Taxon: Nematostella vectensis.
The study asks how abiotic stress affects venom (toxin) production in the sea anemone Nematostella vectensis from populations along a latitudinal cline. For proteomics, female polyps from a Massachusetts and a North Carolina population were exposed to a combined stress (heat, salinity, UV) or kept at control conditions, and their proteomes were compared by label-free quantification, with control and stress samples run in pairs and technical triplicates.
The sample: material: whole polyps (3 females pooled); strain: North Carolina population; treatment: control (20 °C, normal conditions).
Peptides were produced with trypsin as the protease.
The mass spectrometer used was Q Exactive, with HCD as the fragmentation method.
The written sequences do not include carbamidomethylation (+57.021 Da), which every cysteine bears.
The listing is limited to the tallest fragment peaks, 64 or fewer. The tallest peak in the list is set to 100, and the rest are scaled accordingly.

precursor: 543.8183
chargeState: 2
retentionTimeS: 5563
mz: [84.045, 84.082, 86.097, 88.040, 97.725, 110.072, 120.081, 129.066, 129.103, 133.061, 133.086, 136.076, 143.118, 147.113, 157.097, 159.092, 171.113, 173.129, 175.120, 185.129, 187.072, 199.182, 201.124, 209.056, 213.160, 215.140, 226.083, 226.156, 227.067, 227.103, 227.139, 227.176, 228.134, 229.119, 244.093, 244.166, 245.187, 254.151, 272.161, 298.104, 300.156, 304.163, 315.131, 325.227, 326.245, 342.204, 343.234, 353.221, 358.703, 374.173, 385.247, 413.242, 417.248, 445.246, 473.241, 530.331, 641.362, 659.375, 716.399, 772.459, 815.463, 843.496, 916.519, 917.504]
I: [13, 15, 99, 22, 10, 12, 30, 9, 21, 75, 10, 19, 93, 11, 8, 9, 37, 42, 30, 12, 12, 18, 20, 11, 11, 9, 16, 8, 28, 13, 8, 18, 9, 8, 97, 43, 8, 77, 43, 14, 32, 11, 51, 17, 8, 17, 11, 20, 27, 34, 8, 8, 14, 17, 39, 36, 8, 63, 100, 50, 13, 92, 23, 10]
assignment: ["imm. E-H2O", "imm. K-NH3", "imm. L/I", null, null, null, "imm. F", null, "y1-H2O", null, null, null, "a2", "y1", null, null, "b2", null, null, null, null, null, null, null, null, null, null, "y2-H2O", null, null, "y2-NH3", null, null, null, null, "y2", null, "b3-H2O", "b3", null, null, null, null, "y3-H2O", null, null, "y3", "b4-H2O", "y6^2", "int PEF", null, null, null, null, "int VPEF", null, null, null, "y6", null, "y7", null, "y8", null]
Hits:
* GITVPEFVPK (prob. 0.99)
PTMs: none
Formula: C52H83N11O14
Error: +9.1 ppm
Matched intensity: 45%
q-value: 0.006
Observed mass: 1085.622 Da
Probably mixed in: DQALELLER, 2+, precursor 543.80. Ions: 175.12 is y1; 244.09 is b2; 304.16 is y2; 315.13 is b3; 417.25 is y3; 530.33 is y4; 659.38 is y5; 772.46 is y6; 843.50 is y7